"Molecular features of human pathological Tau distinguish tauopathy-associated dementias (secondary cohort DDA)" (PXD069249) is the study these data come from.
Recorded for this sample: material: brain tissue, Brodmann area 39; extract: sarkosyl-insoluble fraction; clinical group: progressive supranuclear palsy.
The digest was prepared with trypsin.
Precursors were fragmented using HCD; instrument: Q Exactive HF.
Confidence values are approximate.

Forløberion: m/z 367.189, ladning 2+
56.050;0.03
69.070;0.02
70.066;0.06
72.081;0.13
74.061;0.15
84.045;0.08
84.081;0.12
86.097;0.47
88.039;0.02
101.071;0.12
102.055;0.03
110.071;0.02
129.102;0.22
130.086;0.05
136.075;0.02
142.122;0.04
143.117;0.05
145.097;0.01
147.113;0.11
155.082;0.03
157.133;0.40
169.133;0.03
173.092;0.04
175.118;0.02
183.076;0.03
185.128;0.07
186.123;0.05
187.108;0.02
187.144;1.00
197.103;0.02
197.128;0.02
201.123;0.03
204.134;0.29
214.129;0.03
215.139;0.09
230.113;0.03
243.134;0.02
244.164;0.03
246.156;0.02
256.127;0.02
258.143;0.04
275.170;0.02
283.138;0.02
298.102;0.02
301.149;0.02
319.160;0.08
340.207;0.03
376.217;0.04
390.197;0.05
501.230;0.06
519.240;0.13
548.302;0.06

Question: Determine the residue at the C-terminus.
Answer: The residue is lysine (K).

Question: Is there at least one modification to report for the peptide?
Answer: Yes (deamidation on N5).

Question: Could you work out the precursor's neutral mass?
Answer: From (m/z − 1.00728) × 2 we get 732.363 Da.

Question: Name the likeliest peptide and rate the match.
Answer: TIEAN[+0.9840]GK
Chance of being right: 99%

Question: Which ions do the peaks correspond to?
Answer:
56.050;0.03 none
69.070;0.02 none
70.066;0.06 none
72.081;0.13 none
74.061;0.15 a1
84.045;0.08 immonium E-H2O
84.081;0.12 immonium K-NH3
86.097;0.47 immonium L/I
88.039;0.02 none
101.071;0.12 none
102.055;0.03 immonium E
110.071;0.02 none
129.102;0.22 y1-H2O
130.086;0.05 y1-NH3
136.075;0.02 none
142.122;0.04 none
143.117;0.05 none
145.097;0.01 none
147.113;0.11 y1
155.082;0.03 none
157.133;0.40 none
169.133;0.03 none
173.092;0.04 none
175.118;0.02 none
183.076;0.03 none
185.128;0.07 none
186.123;0.05 y2-H2O
187.108;0.02 y2-NH3
187.144;1.00 a2
197.103;0.02 none
197.128;0.02 b2-H2O
201.123;0.03 none
204.134;0.29 y2
214.129;0.03 none
215.139;0.09 b2
230.113;0.03 none
243.134;0.02 int IE
244.164;0.03 none
246.156;0.02 none
256.127;0.02 none
258.143;0.04 none
275.170;0.02 none
283.138;0.02 none
298.102;0.02 none
301.149;0.02 y3-H2O
319.160;0.08 y3
340.207;0.03 none
376.217;0.04 none
390.197;0.05 y4
501.230;0.06 y5-H2O
519.240;0.13 y5
548.302;0.06 none

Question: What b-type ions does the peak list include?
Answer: b2.

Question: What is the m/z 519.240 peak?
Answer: mz=519.240; ion=y5; description=the last 5 residues (EANGK), charge 1+

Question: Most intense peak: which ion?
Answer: It is a2 at m/z 187.144: the first 2 residues (TI), charge 1+, minus CO.